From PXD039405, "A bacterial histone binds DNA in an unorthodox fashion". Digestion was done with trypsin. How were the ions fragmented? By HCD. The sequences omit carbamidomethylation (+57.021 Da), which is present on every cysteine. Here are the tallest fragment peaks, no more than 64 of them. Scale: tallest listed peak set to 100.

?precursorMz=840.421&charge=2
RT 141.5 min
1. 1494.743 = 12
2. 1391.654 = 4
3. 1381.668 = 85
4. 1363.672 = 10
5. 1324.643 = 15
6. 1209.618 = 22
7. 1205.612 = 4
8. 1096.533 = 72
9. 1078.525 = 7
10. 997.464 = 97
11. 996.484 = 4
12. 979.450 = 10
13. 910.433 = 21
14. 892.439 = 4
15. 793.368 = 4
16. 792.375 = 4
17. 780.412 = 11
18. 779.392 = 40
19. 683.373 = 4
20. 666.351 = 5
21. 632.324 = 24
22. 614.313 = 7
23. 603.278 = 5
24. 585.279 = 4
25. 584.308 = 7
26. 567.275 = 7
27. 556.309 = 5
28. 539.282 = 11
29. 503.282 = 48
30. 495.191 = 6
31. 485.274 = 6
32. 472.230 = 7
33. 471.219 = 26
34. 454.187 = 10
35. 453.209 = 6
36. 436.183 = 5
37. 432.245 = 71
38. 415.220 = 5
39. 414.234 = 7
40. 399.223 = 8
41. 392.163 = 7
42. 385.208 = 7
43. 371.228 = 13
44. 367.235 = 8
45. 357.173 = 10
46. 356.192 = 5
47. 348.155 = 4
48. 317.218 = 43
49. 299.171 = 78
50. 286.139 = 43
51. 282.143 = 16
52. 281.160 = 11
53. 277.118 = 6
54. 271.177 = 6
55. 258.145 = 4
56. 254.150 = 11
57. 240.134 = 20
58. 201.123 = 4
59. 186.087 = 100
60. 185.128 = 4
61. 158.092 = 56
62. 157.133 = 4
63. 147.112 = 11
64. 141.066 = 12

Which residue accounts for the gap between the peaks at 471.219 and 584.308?
Measured gap 113.089 versus residue mass 113.084: a match to leucine or isoleucine (L/I).

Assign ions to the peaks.
147.112  y1 +K
317.218  y3 +GL
432.245  y4 +N[Deamidated]
503.282  y5 +A
632.324  y6 +E
779.392  y7 +F
910.433  y8 +M
997.464  y9 +S
1096.533  y10 +V
1209.618  y11 +I
1324.643  y12 +D
1381.668  y13 +G
1494.743  y14 +I
186.087  b2 +NA
299.171  b3 +I
356.192  b4 +G
471.219  b5 +D
584.308  b6 +I
683.373  b7 +V
414.234  y4-H2O
415.220  y4-NH3
614.313  y6-H2O
979.450  y9-H2O
1078.525  y10-H2O
281.160  b3-H2O
282.143  b3-NH3
453.209  b5-H2O
567.275  b6-NH3
666.351  b7-NH3
158.092  a2
271.177  a3
556.309  a6
157.133  internal AI-CO
185.128  internal AI
277.118  internal FE
286.139  internal IGD
348.155  internal FEA
357.173  internal AIGD
385.208  internal GDIV
399.223  internal IGDI
495.191  internal SMFE

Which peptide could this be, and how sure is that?
NAIGDIVSMFEAN[Deamidated]GLK
Assignment confidence: 99%

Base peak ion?
mz=186.087; ion=b2; description=the first 2 residues (NA), charge 1+